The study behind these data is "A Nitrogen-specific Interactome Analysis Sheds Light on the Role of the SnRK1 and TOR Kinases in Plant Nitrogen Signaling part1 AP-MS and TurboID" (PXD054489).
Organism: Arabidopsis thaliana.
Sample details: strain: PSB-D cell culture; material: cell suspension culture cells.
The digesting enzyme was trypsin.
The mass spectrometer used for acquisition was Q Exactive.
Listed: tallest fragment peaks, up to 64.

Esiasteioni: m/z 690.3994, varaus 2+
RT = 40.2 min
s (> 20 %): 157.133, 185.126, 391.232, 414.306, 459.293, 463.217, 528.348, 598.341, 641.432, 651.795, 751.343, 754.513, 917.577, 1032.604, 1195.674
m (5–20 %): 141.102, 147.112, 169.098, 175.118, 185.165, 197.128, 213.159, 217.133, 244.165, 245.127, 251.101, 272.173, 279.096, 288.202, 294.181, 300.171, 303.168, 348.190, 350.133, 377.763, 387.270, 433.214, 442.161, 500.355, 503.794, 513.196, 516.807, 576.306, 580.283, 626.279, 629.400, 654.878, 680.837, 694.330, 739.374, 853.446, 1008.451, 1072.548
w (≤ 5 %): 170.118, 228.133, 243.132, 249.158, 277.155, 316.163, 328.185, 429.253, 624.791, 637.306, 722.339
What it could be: {"ALYDYLLNPK(+42.05)K": "85%"}
Modifications: trimethylation on K10 | Elemental formula: C67H106N14O17 | Theoretical neutral mass: 1378.7860 Da | Precursor mass error: -1.3 ppm | Bond coverage: 9 of 10 | Protein: Cytochrome c-1 (CYTC-1, O23138) | Organism: Arabidopsis thaliana | Measured neutral mass: 1378.784 Da | Order not shown by the fragments: P9-K10
Explained peaks: 147.112 y1, 414.306 y3, 528.348 y4, 641.432 y5, 754.513 y6, 377.763 y6++, 917.577 y7, 459.293 y7++, 1032.604 y8, 516.807 y8++, 1195.674 y9, 598.341 y9++, 654.878 y10++, 185.126 b2, 348.190 b3, 463.217 b4, 626.279 b5, 157.133 a2, 228.133 int(LN), 249.158 int(LY-CO), 251.101 int(YD-CO), 277.155 int(LY), 279.096 int(YD), 442.161 int(YDY)